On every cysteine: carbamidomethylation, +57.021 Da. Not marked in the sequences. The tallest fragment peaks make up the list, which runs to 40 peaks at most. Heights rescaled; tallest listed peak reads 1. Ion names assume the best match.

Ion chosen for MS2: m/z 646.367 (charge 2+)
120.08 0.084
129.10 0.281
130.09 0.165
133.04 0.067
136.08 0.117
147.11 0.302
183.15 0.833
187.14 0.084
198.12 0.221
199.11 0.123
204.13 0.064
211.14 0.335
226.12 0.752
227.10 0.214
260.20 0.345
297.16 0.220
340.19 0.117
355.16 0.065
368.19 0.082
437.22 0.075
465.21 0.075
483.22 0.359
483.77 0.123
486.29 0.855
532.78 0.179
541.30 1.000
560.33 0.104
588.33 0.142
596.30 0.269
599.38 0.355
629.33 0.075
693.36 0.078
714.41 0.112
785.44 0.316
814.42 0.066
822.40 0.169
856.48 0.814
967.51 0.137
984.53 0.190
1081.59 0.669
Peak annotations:
y1+	147.11
y2+	260.20
y4+	486.29
y5+	599.38
y6+	714.41
y7+	785.44
y8+	856.48
y9+	984.53
y10+	1081.59
y10++	541.30
b2+	211.14
b7+	693.36
y1-H2O+	129.10
y1-NH3+	130.09
y9-NH3+	967.51
y9-H2O++	483.77
y10-NH3++	532.78
a2+	183.15
internal PQ-CO	198.12
internal PE-CO	199.11
internal PQ	226.12
internal PE	227.10
internal PQA	297.16
internal IPE	340.19
internal PQAA	368.19
internal PQAAD	483.22
internal PQAADI	596.30
Candidate: PLPQAADIPEIK
Chance of being right: 99%
PTMs: none
Formula: C59H98N14O18
Calculated mass: 1290.7184 Da
Explained intensity: 89%
Observed mass: 1290.719 Da
Termini: one end was not made by the enzyme

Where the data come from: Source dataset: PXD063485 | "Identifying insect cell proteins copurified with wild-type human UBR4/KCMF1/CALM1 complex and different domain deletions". Biological source: Trichoplusia ni. Proteolysis: trypsin. Fragment spectra were generated by HCD and measured on Orbitrap Exploris 480.